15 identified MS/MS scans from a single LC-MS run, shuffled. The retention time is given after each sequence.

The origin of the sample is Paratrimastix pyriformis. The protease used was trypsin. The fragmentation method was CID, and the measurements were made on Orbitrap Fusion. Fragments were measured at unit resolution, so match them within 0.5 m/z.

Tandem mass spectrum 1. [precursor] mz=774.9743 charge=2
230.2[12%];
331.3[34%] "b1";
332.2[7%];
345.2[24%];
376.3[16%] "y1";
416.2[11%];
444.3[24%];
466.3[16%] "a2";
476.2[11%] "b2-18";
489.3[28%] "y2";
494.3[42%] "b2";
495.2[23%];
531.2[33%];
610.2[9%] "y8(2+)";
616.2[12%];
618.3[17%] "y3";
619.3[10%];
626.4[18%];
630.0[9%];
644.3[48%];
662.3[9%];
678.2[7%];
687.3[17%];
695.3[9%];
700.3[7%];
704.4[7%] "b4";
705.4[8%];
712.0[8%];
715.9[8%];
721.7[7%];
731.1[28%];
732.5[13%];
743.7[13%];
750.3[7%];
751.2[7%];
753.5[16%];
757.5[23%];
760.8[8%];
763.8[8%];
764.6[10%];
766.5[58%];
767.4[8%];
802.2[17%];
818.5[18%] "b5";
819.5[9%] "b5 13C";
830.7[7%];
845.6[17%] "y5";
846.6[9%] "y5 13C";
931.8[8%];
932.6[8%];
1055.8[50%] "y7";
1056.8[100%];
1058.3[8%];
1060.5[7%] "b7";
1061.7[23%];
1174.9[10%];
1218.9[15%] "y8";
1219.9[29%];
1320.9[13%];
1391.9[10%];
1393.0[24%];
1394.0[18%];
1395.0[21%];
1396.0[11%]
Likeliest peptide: (tmt)-TYPINIELK(tmt) - 99%
Eluted at 113.1 min

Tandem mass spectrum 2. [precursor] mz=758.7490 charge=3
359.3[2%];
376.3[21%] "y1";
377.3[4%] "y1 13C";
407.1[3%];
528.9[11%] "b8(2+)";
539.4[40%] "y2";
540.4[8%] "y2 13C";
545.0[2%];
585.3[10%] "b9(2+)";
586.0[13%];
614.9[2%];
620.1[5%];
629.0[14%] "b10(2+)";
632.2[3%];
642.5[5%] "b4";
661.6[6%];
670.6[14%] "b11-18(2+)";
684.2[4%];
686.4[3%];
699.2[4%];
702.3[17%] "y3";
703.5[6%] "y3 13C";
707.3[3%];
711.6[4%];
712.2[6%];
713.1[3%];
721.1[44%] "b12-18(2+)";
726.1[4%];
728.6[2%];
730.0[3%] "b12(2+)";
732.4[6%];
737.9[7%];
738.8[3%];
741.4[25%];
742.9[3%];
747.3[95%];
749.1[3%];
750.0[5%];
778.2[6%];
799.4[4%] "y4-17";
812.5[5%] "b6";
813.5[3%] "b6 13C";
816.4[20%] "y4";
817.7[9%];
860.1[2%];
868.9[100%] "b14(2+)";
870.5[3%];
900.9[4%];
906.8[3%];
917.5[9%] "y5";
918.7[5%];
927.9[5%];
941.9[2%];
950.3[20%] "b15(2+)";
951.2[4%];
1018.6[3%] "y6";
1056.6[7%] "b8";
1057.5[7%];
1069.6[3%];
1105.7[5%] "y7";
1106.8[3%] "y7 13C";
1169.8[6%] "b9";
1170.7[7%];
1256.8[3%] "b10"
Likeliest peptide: (tmt)-EVLAGLDELSTTNYYK(tmt) - 99%
Eluted at 133.0 min

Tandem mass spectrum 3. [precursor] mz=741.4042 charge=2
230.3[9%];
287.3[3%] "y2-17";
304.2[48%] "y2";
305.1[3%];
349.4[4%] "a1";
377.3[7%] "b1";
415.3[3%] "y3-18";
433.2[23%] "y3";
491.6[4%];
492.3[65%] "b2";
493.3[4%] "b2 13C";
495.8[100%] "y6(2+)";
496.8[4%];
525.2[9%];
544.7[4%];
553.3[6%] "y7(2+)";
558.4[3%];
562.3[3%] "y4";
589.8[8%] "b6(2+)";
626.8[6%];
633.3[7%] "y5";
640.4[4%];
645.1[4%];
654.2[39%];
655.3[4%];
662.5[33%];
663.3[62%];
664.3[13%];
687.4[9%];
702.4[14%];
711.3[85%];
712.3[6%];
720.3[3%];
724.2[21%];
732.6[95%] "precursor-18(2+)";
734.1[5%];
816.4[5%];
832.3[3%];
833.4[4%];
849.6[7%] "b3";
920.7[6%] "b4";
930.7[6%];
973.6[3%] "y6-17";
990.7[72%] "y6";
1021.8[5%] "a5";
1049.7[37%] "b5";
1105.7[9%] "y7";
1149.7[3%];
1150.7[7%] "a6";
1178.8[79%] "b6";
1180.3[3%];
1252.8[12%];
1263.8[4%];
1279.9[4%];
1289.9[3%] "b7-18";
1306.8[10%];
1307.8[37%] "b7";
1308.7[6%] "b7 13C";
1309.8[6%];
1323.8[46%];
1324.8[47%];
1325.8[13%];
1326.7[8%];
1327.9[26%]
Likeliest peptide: (tmt)-FDK(tmt)AEEER - 99%
Eluted at 53.4 min

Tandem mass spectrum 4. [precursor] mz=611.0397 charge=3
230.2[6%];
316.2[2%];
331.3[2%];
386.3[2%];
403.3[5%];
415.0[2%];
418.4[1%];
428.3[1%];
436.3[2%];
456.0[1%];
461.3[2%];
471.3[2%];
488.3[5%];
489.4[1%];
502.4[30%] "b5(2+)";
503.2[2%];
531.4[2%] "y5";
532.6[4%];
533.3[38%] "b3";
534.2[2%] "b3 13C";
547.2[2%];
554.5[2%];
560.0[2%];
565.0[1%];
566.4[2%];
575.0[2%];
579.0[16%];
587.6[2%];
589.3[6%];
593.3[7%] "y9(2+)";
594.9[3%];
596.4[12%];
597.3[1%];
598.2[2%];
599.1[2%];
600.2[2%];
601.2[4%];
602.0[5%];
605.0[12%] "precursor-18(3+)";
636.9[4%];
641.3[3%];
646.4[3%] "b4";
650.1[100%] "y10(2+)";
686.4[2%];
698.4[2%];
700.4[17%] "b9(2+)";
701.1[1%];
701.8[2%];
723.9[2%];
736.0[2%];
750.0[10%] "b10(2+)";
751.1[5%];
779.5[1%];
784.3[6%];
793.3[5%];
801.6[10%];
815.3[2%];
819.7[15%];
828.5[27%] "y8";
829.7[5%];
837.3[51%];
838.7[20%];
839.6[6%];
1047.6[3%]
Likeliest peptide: (tmt)-TSDLK(tmt)PTVVVSAR - 99%
Eluted at 77.8 min

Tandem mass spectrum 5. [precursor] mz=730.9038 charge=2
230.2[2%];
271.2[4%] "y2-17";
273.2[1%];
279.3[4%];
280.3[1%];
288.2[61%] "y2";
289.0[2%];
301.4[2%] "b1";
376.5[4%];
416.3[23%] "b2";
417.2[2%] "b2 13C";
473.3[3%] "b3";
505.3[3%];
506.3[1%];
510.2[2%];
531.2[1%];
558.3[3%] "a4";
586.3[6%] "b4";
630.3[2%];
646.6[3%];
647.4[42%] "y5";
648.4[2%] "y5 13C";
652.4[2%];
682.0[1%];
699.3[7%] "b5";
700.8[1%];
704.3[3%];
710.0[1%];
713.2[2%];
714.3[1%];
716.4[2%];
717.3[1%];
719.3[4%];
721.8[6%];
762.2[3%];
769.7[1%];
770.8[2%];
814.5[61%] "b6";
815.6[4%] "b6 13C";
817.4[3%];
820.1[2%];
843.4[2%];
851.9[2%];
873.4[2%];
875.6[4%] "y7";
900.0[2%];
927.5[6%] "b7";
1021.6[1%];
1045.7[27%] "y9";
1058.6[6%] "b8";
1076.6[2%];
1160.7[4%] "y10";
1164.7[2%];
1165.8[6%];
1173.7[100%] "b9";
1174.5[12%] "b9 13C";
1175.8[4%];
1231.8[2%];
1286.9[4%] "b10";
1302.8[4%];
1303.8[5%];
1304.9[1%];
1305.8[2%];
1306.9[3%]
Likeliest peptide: (tmt)-ADGLLDIMDLR - 99%
Eluted at 146.3 min

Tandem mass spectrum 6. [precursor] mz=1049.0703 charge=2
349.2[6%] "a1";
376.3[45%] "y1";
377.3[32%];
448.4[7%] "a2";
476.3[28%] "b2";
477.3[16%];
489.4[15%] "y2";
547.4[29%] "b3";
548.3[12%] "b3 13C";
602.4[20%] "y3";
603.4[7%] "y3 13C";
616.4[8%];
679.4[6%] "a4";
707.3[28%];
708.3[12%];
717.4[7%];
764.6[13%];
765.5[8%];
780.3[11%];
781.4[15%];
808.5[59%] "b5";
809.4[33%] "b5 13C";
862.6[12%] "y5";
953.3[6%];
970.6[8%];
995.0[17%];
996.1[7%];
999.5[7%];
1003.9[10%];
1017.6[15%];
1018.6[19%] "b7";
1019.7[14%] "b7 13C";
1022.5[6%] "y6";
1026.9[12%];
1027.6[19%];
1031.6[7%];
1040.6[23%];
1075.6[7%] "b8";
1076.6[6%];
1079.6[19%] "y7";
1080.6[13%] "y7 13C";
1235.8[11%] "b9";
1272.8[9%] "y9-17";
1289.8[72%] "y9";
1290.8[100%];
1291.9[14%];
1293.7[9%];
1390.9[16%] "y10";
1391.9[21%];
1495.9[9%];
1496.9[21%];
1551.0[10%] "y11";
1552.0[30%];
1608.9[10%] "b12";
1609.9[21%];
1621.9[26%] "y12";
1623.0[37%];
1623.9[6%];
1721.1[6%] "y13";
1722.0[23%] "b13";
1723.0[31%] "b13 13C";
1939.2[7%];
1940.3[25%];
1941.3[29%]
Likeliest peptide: (tmt)-FVAC(cam)TPLGC(cam)MELLK(tmt) - 99%
Eluted at 145.3 min

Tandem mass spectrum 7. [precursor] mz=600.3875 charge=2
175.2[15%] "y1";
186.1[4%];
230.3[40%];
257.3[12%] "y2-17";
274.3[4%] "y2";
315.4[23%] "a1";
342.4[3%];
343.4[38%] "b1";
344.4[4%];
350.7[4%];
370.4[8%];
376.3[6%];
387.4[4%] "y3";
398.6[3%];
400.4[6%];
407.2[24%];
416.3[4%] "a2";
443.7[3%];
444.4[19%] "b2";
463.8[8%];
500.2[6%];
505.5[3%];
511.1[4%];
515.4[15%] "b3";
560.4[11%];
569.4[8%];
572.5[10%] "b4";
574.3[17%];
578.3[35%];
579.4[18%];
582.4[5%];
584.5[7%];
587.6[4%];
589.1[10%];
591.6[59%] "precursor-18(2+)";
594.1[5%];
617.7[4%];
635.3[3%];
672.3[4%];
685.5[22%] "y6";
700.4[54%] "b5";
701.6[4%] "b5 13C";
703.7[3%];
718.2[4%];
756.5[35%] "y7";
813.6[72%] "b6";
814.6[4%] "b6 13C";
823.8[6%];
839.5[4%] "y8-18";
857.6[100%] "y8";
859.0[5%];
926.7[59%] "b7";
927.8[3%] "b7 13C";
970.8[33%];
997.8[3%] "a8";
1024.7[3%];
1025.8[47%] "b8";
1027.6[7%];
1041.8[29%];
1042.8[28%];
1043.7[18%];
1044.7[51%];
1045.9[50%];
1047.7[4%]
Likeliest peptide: (tmt)-LTAGQLLVR - 99%
Eluted at 95.0 min

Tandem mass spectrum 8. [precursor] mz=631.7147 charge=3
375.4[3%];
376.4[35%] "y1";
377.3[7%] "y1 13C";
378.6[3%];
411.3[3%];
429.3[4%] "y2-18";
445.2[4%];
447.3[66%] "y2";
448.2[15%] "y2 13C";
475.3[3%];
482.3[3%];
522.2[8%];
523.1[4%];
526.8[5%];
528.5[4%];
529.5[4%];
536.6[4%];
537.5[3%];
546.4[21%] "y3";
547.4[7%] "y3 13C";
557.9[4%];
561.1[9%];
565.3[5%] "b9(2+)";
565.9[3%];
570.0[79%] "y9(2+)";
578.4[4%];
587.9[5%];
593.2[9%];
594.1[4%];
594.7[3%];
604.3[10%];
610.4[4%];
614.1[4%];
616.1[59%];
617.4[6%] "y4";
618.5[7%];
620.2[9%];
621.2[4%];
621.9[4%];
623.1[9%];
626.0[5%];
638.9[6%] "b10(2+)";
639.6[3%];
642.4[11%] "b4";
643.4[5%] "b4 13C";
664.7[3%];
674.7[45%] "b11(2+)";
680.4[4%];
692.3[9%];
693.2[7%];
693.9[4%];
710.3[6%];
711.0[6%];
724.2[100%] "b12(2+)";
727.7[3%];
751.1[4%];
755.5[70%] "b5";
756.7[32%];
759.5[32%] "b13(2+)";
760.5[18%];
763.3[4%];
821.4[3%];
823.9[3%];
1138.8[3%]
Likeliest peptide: (tmt)-SLVIIPGYGM(ox)AVAK(tmt) - 99%
Eluted at 131.2 min

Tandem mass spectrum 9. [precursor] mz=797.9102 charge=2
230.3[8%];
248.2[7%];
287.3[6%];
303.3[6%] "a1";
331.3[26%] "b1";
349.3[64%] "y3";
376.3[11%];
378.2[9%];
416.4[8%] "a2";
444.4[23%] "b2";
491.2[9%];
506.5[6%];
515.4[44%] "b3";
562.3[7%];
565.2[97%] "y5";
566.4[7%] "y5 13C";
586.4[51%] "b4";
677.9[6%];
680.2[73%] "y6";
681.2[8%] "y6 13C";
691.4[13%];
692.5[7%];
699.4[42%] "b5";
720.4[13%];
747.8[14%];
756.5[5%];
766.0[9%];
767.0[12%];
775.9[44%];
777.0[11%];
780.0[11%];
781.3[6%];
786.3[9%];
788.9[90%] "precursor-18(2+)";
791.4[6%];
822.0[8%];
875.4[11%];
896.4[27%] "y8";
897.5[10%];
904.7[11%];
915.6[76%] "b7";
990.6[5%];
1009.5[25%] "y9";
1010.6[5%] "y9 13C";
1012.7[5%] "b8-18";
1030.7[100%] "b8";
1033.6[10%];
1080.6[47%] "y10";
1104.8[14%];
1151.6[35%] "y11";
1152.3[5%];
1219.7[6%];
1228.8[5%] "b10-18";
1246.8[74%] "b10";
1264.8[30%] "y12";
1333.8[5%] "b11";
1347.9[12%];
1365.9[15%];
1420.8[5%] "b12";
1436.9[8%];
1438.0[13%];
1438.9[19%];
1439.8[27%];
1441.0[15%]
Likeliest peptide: (tmt)-TLAALTDDTDSSR - 99%
Eluted at 84.7 min

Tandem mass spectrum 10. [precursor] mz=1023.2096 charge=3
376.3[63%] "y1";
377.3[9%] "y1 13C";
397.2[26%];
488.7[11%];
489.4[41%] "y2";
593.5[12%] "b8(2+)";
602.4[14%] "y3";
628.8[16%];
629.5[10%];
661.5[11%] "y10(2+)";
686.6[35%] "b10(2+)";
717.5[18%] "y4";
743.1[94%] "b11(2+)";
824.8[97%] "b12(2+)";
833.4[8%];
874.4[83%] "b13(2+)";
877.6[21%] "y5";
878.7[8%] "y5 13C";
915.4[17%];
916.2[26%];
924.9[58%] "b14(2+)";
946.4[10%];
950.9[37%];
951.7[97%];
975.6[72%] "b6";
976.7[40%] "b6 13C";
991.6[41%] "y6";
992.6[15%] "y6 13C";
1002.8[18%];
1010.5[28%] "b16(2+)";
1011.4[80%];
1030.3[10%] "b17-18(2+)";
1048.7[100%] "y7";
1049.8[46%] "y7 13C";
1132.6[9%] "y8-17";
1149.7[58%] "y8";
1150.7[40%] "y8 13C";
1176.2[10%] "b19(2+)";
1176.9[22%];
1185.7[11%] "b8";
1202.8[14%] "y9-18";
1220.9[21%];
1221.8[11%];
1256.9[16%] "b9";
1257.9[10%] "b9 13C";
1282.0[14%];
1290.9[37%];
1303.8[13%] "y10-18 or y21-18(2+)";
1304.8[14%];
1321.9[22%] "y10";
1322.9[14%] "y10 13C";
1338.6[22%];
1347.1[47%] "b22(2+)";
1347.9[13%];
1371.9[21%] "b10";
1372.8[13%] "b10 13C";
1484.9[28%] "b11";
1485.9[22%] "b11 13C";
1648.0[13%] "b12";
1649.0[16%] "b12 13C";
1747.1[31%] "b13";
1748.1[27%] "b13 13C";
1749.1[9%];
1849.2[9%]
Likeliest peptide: (tmt)-TLEEC(cam)LPLADIYVTATGNC(cam)DIIK(tmt) - 99%
Eluted at 158.8 min

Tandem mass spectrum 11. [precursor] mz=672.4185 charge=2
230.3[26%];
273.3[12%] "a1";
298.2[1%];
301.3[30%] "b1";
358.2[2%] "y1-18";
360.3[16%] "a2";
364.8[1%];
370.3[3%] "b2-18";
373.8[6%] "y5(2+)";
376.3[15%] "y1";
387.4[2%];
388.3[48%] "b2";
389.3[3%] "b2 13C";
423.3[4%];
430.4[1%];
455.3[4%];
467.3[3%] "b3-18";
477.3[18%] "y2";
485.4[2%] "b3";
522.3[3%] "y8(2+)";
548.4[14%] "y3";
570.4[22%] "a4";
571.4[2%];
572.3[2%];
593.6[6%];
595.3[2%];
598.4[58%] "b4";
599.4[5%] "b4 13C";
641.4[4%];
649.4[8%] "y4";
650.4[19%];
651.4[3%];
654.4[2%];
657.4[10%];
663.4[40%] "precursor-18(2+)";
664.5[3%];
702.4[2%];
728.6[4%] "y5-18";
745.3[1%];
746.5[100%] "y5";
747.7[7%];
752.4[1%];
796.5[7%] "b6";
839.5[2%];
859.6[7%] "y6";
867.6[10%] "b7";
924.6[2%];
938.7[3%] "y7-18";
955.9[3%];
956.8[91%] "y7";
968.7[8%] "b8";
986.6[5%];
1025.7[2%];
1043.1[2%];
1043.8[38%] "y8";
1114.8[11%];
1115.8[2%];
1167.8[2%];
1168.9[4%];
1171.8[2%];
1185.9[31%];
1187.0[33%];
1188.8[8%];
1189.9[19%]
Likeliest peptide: (tmt)-ASPLPTATK(tmt) - 99%
Eluted at 72.3 min

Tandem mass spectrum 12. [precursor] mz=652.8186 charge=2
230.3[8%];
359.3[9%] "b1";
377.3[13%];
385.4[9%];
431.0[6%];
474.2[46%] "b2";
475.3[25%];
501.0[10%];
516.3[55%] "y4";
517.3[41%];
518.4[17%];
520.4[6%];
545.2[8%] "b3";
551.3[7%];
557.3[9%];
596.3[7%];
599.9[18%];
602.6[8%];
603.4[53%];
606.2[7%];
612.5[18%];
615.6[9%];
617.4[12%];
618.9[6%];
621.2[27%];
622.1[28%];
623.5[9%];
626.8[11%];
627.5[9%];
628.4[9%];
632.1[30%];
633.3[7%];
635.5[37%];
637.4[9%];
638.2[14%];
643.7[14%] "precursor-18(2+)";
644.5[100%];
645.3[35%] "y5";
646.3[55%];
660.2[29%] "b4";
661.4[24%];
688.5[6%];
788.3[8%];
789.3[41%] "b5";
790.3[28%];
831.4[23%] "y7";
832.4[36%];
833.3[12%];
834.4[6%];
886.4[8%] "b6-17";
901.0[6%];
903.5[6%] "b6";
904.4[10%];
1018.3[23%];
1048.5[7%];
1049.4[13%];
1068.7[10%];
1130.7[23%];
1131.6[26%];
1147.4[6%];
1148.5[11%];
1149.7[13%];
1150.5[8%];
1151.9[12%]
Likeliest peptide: (tmt)-EDADENNLR - 99%
Eluted at 41.4 min

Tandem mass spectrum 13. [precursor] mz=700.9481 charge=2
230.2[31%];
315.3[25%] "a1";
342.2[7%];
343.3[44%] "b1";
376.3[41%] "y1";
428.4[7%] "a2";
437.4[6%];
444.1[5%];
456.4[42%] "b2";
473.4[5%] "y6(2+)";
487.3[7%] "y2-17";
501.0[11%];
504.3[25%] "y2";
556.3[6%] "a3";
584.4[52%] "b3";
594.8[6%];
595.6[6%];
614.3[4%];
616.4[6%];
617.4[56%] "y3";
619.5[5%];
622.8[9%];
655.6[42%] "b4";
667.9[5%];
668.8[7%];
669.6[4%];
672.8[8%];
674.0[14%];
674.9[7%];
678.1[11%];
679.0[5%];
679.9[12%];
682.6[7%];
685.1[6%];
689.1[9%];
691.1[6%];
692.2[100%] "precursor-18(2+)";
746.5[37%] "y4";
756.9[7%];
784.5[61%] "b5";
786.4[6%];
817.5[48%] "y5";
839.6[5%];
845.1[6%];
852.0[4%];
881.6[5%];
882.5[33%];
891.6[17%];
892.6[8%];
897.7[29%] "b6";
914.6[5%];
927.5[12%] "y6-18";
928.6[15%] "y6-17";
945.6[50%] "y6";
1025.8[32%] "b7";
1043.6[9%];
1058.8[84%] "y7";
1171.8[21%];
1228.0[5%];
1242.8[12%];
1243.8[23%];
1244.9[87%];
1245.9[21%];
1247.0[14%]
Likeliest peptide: (tmt)-LLQAELQK(tmt) - 99%
Eluted at 97.9 min

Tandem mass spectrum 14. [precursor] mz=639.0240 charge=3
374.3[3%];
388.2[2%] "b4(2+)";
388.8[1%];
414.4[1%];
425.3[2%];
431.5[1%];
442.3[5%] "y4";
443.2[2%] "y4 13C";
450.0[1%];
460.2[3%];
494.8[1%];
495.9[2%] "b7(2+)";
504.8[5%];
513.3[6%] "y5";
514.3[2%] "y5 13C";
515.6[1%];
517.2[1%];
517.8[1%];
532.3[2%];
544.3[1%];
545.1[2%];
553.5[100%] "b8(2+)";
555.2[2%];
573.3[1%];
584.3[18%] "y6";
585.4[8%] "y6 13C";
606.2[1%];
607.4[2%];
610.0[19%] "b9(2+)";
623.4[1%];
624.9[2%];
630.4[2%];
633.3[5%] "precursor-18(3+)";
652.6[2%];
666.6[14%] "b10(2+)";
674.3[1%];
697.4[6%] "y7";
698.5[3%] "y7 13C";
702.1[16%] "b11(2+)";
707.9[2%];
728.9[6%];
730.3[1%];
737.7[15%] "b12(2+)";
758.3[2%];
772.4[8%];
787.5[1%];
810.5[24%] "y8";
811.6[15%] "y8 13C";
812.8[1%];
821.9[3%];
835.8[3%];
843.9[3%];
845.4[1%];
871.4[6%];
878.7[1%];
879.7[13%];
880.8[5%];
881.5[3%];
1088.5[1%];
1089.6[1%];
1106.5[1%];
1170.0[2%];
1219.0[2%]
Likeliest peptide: (tmt)-YRPESAGDLIAAPVAR - 99%
Eluted at 84.6 min

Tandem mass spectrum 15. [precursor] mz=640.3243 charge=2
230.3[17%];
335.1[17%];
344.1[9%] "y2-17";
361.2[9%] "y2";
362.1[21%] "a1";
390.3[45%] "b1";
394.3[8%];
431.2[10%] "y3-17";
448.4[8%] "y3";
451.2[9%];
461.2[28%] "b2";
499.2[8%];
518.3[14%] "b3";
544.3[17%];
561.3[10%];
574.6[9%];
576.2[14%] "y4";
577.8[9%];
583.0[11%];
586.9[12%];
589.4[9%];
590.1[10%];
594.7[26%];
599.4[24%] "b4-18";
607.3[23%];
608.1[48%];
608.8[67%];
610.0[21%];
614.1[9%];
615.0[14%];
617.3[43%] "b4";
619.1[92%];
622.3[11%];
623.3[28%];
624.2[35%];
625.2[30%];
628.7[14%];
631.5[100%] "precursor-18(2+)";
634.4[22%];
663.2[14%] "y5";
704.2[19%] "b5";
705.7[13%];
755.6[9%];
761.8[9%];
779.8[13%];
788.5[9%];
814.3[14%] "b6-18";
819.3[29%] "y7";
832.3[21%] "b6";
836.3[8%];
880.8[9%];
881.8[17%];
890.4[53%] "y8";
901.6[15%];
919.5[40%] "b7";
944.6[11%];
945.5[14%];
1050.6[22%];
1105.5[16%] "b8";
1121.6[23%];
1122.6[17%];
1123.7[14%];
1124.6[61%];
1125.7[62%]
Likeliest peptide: (tmt)-C(cam)AGVSQSWR - 99%
Eluted at 55.6 min